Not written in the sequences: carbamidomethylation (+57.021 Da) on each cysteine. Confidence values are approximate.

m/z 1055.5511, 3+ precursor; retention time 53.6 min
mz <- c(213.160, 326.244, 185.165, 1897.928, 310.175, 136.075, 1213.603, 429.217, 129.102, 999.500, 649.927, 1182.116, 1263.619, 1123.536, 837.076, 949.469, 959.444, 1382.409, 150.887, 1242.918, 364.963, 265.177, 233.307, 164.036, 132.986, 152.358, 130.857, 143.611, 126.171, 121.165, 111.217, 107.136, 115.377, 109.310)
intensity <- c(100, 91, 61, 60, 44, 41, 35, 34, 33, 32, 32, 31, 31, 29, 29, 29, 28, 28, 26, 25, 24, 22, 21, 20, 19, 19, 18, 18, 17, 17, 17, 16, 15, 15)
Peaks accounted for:
| m/z | ion |
|---|---|
| 310.18 | y2 +YK |
| 1897.93 | y15 |
| 949.47 | y15++ |
| 1263.62 | y21++ |
| 213.16 | b2 +VL |
| 326.24 | b3 +L |
| 129.10 | y1-H2O |
| 185.17 | a2 |
| 429.22 | PAM(+15.99)L internal |
| 136.08 | immonium Y |
Candidate: VLLVVDTPAM(+15.99)LVPLDEYREQDVETLYK (0.60)

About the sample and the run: Species: Prevotella intermedia ATCC 25611 = DSM 20706. Experimental condition: strain: ATCC 25611. Proteins were proteolysed with trypsin. The spectra were recorded on Orbitrap Fusion Lumos.